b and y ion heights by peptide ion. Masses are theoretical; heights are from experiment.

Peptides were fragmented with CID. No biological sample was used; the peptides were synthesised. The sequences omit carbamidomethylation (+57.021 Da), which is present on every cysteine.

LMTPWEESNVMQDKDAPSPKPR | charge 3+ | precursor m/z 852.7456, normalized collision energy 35
346.180	5	b(3)
376.724	4	y(7)++
497.319	1	y(4)
498.285	2	y(9)++
584.352	1	y(5)
681.404	6	y(6)
685.348	4	y(12)++
734.882	1	y(13)++
752.441	6	y(7)
791.904	4	y(14)++
835.420	21	y(15)++
867.468	2	y(8)
899.941	12	y(16)++
902.898	1	b(15)++
964.463	14	y(17)++
995.563	1	y(9)
1030.459	2	b(18)++
1057.502	17	y(18)++
1088.472	2	b(9)
1106.029	100	y(19)++
1156.552	44	y(20)++
1222.073	2	y(21)++

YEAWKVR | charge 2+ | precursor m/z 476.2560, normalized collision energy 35
175.119	6	y(1)
274.187	12	y(2)
293.113	40	b(2)
294.684	6	y(4)++
330.203	34	y(5)++
364.150	14	b(3)
389.200	2	b(6)++
394.724	17	y(6)++
402.282	27	y(3)
550.230	4	b(4)
588.362	29	y(4)
659.399	100	y(5)
678.325	1	b(5)
777.393	4	b(6)
788.441	6	y(6)

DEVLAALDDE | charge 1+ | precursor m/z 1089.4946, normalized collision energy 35
344.145	2	b(3)
457.229	4	b(4)
491.198	1	y(4)
528.266	4	b(5)
562.235	2	y(5)
599.304	11	b(6)
633.273	4	y(6)
712.388	14	b(7)
746.357	65	y(7)
827.415	12	b(8)
845.425	4	y(8)
942.441	49	b(9)
974.468	100	y(9)

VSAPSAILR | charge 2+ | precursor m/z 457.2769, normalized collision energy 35
175.119	14	y(1)
187.108	34	b(2)
328.708	3	y(6)++
355.198	72	b(4)
364.227	38	y(7)++
401.287	62	y(3)
407.743	10	y(8)++
442.230	10	b(5)
559.356	17	y(5)
727.446	100	y(7)
739.435	3	b(8)
814.478	21	y(8)

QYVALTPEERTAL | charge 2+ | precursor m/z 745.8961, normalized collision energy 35
292.129	4	b(2)
391.198	10	b(3)
408.217	1	y(7)++
460.288	3	y(4)
462.235	4	b(4)
550.801	1	y(10)++
575.319	12	b(5)
589.330	4	y(5)
600.335	2	y(11)++
644.830	6	b(11)++
676.366	19	b(6)
680.349	18	b(12)++
681.867	3	y(12)++
718.373	3	y(6)
815.426	100	y(7)
902.462	2	b(8)
916.473	63	y(8)
1029.557	16	y(9)
1031.504	2	b(9)
1100.595	22	y(10)
1187.605	1	b(10)
1199.663	11	y(11)

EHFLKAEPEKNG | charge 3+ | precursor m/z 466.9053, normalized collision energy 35
190.082	3	y(2)
267.109	8	b(2)
272.640	41	y(5)++
318.177	2	y(3)
328.182	2	b(5)++
363.700	5	b(6)++
372.680	6	y(7)++
414.177	10	b(3)
428.222	32	b(7)++
436.727	20	y(8)++
447.220	6	y(4)
493.269	24	y(9)++
527.261	7	b(4)
541.269	3	b(9)++
544.273	51	y(5)
566.803	100	y(10)++
605.317	7	b(10)++
635.333	3	y(11)++
655.356	3	b(5)
662.338	3	b(11)++
673.315	5	y(6)
744.352	5	y(7)
855.436	2	b(7)

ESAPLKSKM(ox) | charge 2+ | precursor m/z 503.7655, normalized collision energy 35
166.053	36	y(1)
217.082	5	b(2)
288.119	8	b(3)
294.148	5	y(2)
360.210	77	y(6)++
381.180	28	y(3)
395.728	56	y(7)++
421.243	21	b(8)++
439.244	41	y(8)++
509.275	13	y(4)
622.359	10	y(5)
626.351	5	b(6)
713.383	5	b(7)
719.412	100	y(6)
790.449	10	y(7)
841.478	46	b(8)